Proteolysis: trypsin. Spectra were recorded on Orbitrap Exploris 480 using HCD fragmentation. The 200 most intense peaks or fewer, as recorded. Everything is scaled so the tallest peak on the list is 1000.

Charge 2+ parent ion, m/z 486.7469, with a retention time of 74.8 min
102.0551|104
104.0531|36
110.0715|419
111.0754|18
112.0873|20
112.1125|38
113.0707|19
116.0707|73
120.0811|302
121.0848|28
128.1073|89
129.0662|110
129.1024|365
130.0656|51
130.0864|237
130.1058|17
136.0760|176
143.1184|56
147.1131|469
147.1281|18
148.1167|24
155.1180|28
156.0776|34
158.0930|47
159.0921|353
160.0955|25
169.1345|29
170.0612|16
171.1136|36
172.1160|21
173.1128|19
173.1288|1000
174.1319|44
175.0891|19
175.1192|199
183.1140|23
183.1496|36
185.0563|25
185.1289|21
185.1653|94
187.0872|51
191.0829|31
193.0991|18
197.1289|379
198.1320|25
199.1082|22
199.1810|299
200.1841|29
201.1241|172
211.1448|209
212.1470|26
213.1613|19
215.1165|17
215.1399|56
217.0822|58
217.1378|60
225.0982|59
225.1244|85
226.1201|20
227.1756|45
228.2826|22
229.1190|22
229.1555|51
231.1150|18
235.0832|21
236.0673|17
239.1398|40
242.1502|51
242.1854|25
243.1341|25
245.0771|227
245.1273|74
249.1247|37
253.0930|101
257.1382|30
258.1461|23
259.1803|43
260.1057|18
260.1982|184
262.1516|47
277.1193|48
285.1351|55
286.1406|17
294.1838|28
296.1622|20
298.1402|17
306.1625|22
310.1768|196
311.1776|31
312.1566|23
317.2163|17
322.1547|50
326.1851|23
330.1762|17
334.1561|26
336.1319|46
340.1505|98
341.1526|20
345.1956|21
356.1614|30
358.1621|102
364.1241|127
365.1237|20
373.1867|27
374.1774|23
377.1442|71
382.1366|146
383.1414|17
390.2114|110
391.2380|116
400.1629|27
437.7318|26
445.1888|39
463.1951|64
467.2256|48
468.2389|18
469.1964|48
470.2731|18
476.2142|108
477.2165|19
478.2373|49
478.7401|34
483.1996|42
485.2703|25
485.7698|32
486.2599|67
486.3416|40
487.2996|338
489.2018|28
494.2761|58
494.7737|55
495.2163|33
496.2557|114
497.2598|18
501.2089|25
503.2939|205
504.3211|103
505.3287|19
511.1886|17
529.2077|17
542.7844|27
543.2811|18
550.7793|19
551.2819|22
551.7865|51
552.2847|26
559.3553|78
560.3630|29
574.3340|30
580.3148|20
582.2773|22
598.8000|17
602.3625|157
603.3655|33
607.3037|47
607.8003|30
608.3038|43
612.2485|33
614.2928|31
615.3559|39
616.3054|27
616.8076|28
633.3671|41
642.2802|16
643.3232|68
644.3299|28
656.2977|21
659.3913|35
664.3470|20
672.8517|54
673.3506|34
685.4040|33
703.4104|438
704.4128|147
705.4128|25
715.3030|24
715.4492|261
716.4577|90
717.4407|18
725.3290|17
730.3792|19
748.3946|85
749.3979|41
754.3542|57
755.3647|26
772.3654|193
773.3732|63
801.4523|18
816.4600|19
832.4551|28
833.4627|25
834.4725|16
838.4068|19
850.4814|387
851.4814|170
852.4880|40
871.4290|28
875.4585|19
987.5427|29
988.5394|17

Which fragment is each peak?
- immonium E, 102.0551
- immonium F, 120.0811
- immonium F iso1, 121.0848
- y1-18, 129.1024
- y1-17, 130.0864
- y1-18 iso1, 130.1058
- immonium Y, 136.0760
- y1, 147.1131
- y1 iso1, 148.1167
- immonium W, 159.0921
- immonium W iso1, 160.0955
- a2, 173.1288
- a2 iso1, 174.1319
- b2-18, 183.1140
- b2, 201.1241
- y2, 310.1768
- y2 iso1, 311.1776
- b3-18, 312.1566
- EFW-18 internal, 445.1888
- EFW internal, 463.1951
- parent-17^2, 478.2373
- parent-17^2 iso1, 478.7401
- y3, 496.2557
- y3 iso1, 497.2598
- y4, 643.3232
- y4 iso1, 644.3299
- y5-18, 754.3542
- y5, 772.3654
- y5 iso1, 773.3732
- y6, 871.4290

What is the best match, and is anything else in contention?
- TVEFWYK (confidence 99%)
Likely also present: LLEDHFTVLQSR, charge 3, m/z 486.60; its peaks: y1 175.1192, b2 227.1756, y2 262.1516, y3 390.2114, y4 503.2939, y5 602.3625, b5 608.3038, y6 703.4104, y7 850.4814, y8 987.5427